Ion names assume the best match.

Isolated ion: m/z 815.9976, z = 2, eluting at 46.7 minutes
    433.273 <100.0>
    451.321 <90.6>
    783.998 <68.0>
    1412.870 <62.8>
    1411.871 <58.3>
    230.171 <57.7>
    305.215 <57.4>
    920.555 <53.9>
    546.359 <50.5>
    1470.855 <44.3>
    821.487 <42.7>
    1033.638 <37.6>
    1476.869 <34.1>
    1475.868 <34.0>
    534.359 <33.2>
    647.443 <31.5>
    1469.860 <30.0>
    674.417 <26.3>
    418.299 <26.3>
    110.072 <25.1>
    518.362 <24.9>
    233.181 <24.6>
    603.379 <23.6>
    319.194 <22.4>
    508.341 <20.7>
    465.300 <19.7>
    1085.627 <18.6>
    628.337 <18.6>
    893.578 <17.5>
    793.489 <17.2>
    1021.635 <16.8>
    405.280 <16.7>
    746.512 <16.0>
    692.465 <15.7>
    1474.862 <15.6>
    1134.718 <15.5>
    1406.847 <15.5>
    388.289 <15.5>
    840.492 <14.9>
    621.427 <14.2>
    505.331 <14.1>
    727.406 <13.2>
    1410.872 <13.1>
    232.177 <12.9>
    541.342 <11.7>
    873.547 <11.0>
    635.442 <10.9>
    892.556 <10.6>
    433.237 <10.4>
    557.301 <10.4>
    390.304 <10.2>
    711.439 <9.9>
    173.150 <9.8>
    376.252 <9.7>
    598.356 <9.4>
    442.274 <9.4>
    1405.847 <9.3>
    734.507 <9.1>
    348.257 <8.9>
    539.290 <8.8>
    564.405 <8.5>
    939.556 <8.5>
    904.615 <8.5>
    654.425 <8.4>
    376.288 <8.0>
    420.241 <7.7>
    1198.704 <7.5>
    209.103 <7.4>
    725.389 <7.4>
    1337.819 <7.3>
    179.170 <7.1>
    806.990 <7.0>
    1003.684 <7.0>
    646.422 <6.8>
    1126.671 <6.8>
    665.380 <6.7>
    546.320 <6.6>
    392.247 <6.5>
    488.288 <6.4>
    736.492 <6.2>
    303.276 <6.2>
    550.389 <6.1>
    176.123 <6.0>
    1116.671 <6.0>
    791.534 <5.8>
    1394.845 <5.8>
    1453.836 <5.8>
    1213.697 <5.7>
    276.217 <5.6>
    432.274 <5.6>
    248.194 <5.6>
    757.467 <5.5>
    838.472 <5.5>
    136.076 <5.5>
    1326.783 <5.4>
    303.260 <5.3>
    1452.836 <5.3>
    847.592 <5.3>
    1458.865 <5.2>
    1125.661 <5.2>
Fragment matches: 451.321 is y1 +K[+304.2071], 598.356 is y2 +M[+15.9949], 711.439 is y3 +L, 1085.627 is y7, 433.273 is b1 +[+304.2071]-Q, 546.359 is b2 +I, 603.379 is b3 +G, 674.417 is b4 +A, 821.487 is b5 +F, 920.555 is b6 +V, 1033.638 is b7 +L, 534.359 is y2-CH4SO, 647.443 is y3-CH4SO, 746.512 is y4-CH4SO, 793.489 is y4-NH3, 893.578 is y5-CH4SO, 1021.635 is y7-CH4SO, 1134.718 is y8-CH4SO, 1116.671 is b8-CH4SO, 405.280 is a1, 518.362 is a2, 646.422 is a4, 892.556 is a6, 783.998 is prec-CH4SO++, 806.990 is prec-H2O++, 305.215 is cleaved tag
Ranking: {"[+304.2071]-QIGAFVLM[+15.9949]K[+304.2071]": 0.99}
PTMs: a TMTpro tag on the N-terminus, oxidation on M8 and a TMTpro tag on K9 | Formula: C63[13C]14H129N13[15N]4O18S | Precursor mass error: +2.0 ppm | Cleavages seen: 8 of 8 | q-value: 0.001 | From protein: Stress-70 protein, mitochondrial (HSPA9, P38646) | Organism: Homo sapiens | Termini: one end was not made by the enzyme | Residues whose order the peaks leave open: none

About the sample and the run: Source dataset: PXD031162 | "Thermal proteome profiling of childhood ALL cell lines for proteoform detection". The biological source of the sample is Homo sapiens. Sample details: material: cells; health: childhood B cell precursor acute lymphoblastic leukemia; extract: soluble protein after heat treatment; fraction: 57. The protease here was trypsin. Mass spectrometer Q Exactive HF, fragmentation HCD.